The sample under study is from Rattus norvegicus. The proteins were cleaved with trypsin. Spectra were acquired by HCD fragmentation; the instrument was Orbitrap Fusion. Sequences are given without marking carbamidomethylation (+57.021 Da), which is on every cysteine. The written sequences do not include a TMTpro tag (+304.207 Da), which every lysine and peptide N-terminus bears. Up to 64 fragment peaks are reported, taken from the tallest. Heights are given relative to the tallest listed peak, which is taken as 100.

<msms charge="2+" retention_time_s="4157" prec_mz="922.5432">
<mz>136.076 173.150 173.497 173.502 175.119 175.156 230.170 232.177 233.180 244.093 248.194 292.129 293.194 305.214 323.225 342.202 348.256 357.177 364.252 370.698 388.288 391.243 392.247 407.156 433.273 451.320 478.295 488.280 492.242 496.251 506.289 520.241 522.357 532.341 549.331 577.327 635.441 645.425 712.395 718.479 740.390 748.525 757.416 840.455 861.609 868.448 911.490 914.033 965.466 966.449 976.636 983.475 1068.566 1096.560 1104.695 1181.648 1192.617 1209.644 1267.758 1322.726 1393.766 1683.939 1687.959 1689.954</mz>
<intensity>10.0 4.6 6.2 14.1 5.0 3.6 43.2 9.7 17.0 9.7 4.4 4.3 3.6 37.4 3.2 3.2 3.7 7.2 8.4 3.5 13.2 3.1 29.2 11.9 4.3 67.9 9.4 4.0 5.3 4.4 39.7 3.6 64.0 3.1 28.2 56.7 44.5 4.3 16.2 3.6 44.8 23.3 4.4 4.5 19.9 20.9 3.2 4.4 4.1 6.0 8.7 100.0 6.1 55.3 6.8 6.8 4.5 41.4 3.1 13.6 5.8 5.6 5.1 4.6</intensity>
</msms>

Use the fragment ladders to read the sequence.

Precursor neutral mass is 1843.072 Da (m/z 922.5432, charge state 2+).

The y series goes from the C-terminus, and its starting value is water plus a proton (19.018):
y1 451.320: +432.302 = K(+304.21)
y2 522.357: +71.037 = A
y3 635.441: +113.084 = L/I
y4 748.525: +113.084 = L/I
y5 861.609: +113.084 = L/I
y6 976.636: +115.027 = D
y7 1104.695: +128.059 = Q
y8 1267.758: +163.063 = Y
Gap between the last y ion and the whole peptide (MH+): 576.32 = a gap, not read here

b series, N-terminal end first, starting from the mass of a proton (1.007):
b1 392.247: +391.240 = S with the terminal +304.21
b2 506.289: +114.042 = N
b3 577.327: +71.038 = A
b4 740.390: +163.063 = Y
b5 868.448: +128.058 = Q
b6 983.475: +115.027 = D
b7 1096.560: +113.085 = L/I
b8 1209.644: +113.084 = L/I
b9 1322.726: +113.082 = L/I
b10 1393.766: +71.040 = A
MH+ less water exceeds the last b ion by 432.30, corresponding to K(+304.21)

SNAYQDLLLAK is the matched peptide, and its calculated mass is 1843.070 Da. The steps do not tell L from I, so the letters chosen there are not shown by the ladders.

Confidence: secure
Peaks accounted for: 136.076 is immonium Y | 244.093 is int(QD) | 292.129 is int(YQ) | 305.214 is whole tag | 342.202 is int(DLL) | 357.177 is int(QDL) | 364.252 is a1 | 392.247 is b1 | 407.156 is int(YQD) | 451.320 is y1 | 478.295 is a2 | 488.280 is b2-H2O | 506.289 is b2 | 520.241 is int(YQDL) | 522.357 is y2 | 549.331 is a3 | 577.327 is b3 | 635.441 is y3 | 712.395 is a4 | 740.390 is b4 | 748.525 is y4 | 840.455 is a5 | 861.609 is y5 | 868.448 is b5 | 914.033 is precursor-NH3++ | 965.466 is b6-H2O | 966.449 is b6-NH3 | 976.636 is y6 | 983.475 is b6 | 1068.566 is a7 | 1096.560 is b7 | 1104.695 is y7 | 1181.648 is a8 | 1192.617 is b8-NH3 | 1209.644 is b8 | 1267.758 is y8 | 1322.726 is b9 | 1393.766 is b10